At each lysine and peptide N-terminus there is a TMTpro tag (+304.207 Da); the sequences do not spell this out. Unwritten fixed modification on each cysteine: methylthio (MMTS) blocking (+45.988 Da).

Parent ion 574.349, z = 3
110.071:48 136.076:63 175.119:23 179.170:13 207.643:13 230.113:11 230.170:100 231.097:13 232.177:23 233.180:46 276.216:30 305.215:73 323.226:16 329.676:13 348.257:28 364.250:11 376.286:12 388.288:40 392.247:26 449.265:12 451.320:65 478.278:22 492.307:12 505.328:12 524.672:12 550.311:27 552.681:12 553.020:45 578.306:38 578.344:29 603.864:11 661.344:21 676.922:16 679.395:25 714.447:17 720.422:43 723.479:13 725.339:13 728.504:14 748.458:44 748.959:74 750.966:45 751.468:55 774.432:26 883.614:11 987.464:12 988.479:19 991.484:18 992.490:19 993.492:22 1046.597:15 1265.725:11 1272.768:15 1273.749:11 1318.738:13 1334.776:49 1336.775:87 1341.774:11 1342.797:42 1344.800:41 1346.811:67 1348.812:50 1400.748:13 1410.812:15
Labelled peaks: a1 (364.250); b1 (392.247); b2 (449.265); y1 (451.320); a3 (550.311); b3 (578.306); b4-CH4SO (661.344); b4 (725.339); y2 (883.614); y5 (1272.768)
Top hit: SGEM(ox)IKK (very likely, 90%)
Share of listed intensity explained: 13%
Species: Homo sapiens
Neutral mass: 1720.025 Da

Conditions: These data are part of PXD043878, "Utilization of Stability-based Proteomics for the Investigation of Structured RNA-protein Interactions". Sampled organism(s): Homo sapiens. Recorded for this sample: strain: LNCaP; material: nuclear lysate. The protease here was trypsin. Instrument = Orbitrap Exploris 480; fragmentation = HCD.